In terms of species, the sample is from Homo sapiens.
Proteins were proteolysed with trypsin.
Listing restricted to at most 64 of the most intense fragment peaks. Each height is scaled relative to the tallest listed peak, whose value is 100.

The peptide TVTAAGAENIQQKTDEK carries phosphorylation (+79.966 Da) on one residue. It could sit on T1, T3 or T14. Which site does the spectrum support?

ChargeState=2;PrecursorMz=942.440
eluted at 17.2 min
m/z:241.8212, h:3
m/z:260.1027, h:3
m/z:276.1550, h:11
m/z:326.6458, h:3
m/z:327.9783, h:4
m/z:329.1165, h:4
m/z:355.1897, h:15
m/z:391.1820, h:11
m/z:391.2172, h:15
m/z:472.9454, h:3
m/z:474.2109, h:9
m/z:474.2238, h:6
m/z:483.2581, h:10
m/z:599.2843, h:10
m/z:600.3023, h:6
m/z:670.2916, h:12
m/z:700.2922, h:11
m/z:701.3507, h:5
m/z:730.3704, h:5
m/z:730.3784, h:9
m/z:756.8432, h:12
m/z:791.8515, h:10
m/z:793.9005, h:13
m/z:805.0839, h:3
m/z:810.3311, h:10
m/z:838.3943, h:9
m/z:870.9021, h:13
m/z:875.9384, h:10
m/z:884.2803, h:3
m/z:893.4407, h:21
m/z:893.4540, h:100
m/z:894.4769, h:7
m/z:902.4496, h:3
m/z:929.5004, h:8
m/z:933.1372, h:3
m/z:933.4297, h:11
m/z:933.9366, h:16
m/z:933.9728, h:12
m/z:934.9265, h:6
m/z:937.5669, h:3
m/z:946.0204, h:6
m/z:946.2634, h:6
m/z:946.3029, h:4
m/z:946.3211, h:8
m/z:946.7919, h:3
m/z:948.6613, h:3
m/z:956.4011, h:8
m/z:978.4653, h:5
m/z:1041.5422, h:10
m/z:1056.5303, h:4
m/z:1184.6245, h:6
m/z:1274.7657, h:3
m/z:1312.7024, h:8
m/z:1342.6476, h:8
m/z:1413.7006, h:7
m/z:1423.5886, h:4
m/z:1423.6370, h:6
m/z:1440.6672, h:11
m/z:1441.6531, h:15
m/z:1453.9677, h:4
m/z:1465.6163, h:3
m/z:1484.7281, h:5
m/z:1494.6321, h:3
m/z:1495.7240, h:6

Site = T14; peptide = TVTAAGAENIQQKT(+79.97)DEK. Looking at y5+ at 700.2922, y14++ at 791.8515 and b13+ at 1312.7024, the match is with T14, not with T3. Judged by y5+ at 700.2922, y14++ at 791.8515 and b13+ at 1312.7024, the fit is to T14 and not to T1.

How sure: very high, 99%
Fragment assignments:
y2+ 276.1550
y3+ 391.1820
y4-H3PO4+ 474.2238
b6-H2O+ 483.2581
y5+ 700.2922
b8+ 701.3507
y6-H3PO4+ 730.3704
y14++ 791.8515
y6-H2O+ 810.3311
prec-H3PO4++ 893.4540
prec-H2O++ 933.4297
prec-NH3++ 933.9366
y7+ 956.4011
b11+ 1056.5303
b13+ 1312.7024
y12-H3PO4+ 1342.6476
y13-H3PO4+ 1413.7006
y12-NH3+ 1423.5886
y14-H3PO4+ 1484.7281
y13-NH3+ 1494.6321